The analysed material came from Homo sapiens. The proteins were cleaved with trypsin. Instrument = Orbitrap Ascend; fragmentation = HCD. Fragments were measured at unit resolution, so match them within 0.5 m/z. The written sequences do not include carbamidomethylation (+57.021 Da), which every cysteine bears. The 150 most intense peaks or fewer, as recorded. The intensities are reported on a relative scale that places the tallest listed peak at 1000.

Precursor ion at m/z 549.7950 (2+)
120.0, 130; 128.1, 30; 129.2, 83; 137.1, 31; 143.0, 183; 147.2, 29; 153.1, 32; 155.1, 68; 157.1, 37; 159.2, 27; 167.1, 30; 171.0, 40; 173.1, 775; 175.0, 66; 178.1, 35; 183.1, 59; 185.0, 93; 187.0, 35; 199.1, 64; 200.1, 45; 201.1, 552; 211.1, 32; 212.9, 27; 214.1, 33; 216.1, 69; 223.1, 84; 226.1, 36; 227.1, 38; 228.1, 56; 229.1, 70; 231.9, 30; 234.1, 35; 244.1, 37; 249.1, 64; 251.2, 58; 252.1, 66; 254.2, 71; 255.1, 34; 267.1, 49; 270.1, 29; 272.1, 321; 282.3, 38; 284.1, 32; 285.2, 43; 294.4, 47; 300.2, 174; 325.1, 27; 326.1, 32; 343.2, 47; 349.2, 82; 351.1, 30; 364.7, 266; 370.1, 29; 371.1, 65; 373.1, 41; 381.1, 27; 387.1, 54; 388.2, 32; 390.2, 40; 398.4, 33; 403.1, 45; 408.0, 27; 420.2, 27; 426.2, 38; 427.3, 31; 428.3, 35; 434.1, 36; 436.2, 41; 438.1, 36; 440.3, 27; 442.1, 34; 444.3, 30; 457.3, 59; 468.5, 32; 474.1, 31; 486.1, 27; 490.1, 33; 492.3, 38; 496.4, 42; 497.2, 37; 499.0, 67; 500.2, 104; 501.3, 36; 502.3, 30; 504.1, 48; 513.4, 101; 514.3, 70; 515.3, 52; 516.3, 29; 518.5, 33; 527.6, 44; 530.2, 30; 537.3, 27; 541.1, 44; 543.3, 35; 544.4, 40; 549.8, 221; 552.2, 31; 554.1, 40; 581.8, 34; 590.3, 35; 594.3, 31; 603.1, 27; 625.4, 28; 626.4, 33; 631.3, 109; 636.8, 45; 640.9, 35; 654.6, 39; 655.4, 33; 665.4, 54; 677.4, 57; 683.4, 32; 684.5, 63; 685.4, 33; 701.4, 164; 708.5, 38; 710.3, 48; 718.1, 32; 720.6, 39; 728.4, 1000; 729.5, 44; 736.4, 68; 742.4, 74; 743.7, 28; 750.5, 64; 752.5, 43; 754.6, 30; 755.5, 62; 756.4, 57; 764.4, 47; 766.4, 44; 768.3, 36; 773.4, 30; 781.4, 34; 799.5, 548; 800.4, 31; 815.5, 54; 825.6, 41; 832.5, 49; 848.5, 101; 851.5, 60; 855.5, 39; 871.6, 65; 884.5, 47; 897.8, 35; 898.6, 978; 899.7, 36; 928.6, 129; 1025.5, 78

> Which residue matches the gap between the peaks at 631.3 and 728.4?
Difference 97.1, in line with proline (P) (residue mass 97.1).

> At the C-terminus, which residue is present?
Residue: arginine (R).

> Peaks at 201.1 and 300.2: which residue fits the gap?
Subtraction gives 99.1, which matches the residue mass of valine (V) (99.1).

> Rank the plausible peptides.
TVVAPMLDSR(+10)
Reliability: near certain

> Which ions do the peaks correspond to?
173.1 is a_2, 183.1 is b_2-H2O, 185.0 is y_1, 201.1 is b_2, 272.1 is y_2, 300.2 is b_3, 364.7 is y_6^2, 500.2 is y_4, 501.3 is y_4 isotope, 631.3 is y_5, 728.4 is y_6, 729.5 is y_6 isotope, 799.5 is y_7, 800.4 is y_7 isotope, 898.6 is y_8, 899.7 is y_8 isotope